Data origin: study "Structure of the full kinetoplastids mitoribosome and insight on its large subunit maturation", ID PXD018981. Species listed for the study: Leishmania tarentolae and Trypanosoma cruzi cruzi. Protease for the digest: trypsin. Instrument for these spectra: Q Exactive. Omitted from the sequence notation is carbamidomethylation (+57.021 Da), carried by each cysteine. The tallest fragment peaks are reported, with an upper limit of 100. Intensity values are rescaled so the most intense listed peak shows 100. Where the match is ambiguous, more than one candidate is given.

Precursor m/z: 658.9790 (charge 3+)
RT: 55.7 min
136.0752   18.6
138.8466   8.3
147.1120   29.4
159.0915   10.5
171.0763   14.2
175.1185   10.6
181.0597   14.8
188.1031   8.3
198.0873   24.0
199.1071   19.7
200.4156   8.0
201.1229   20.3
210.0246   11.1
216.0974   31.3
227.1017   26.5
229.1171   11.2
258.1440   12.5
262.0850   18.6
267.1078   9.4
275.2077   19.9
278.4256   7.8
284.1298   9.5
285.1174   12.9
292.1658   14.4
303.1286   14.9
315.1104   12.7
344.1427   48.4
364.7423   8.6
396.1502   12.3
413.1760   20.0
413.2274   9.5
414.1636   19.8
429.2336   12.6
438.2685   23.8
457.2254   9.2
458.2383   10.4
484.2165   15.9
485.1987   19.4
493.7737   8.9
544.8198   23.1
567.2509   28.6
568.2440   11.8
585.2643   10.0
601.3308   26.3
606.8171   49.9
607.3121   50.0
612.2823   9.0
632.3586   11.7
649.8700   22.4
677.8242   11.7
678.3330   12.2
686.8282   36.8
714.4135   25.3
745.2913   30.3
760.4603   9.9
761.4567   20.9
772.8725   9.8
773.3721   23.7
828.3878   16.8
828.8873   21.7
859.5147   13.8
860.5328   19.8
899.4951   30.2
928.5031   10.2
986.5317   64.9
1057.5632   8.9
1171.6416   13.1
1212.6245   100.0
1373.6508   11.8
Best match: QSSQATCPESGQLYYKK
Reliability: firm, 99%
Modifications: only the fixed ones | Elemental formula: C84H131N23O30S | Calculated monoisotopic mass: 1973.9153 Da | Matched intensity: 58% | Cleavages seen: 12 of 16 | Precursor neutral mass: 1973.915 Da | Residues whose order the peaks leave open: Q1-S2, A5-T6, P8-E9, G11-Q12
Fragment assignments: y10 1212.62, y8 986.53, y10 2+ 606.82, y11 2+ 686.83, b2 216.10, b7-H2O 745.29, y7 899.50, y1 147.11, internal PE 227.10, y4 601.33, y5 714.41, b2-H2O 198.09, y3 438.27, y14-NH3 2+ iso1 828.89, b4-H2O 413.18, y2 275.21, b4-NH3 414.16, internal PE-CO 199.11, b5-NH3 485.20, internal TC 262.09, immonium Y 136.08, y14-NH3 2+ 828.39, b5-H2O 484.22, b3 303.13, internal YK 292.17, b3-H2O 285.12, y11-H2O 2+ 677.82, b6-H2O 585.26, y13 2+ 772.87, y6-NH3 2+ 413.23, y8 2+ 493.77, a2 188.10